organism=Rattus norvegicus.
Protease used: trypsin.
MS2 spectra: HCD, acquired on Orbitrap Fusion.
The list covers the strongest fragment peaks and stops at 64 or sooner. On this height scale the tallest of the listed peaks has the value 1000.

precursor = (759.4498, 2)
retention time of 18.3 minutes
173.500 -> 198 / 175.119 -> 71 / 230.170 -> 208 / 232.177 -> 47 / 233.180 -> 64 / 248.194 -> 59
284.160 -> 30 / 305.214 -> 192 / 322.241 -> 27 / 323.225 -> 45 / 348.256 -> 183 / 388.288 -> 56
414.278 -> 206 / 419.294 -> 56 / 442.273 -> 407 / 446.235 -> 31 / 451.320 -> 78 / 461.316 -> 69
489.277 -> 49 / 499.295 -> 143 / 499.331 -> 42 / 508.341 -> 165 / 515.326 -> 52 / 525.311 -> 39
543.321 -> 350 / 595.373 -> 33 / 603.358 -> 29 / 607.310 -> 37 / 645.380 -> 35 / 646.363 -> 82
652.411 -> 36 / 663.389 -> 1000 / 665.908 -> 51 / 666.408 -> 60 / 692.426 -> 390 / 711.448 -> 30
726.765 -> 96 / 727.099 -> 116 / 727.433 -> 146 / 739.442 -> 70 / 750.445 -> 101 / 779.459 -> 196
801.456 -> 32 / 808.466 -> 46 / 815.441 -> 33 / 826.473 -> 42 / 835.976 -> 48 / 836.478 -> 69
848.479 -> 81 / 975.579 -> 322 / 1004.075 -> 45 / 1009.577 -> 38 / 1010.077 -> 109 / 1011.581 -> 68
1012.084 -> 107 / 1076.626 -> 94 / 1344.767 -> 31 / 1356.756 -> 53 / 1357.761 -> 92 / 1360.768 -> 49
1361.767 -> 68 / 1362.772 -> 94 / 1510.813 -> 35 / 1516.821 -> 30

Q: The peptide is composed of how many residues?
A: Residues: 9.

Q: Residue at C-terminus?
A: Lysine (K)

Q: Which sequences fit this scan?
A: [TMTpro]-HTPVSPSGK[TMTpro]
Probability correct: 99%

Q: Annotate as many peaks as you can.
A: 284.160 -> internal PVS, 305.214 -> intact tag, 414.278 -> a1, 442.273 -> b1, 451.320 -> y1, 508.341 -> y2, 515.326 -> a2, 525.311 -> b2-H2O, 543.321 -> b2, 595.373 -> y3, 692.426 -> y4, 711.448 -> a4, 739.442 -> b4, 750.445 -> precursor-H2O 2+, 779.459 -> y5, 808.466 -> b5-H2O, 826.473 -> b5, 975.579 -> y7, 1076.626 -> y8

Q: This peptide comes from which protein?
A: Ankyrin 2 (Ank2, F1M5N3), residues 1857 to 1865; it is shared, with other genes numbering 1.

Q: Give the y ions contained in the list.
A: y1, y2, y3, y4, y5, y7 and y8.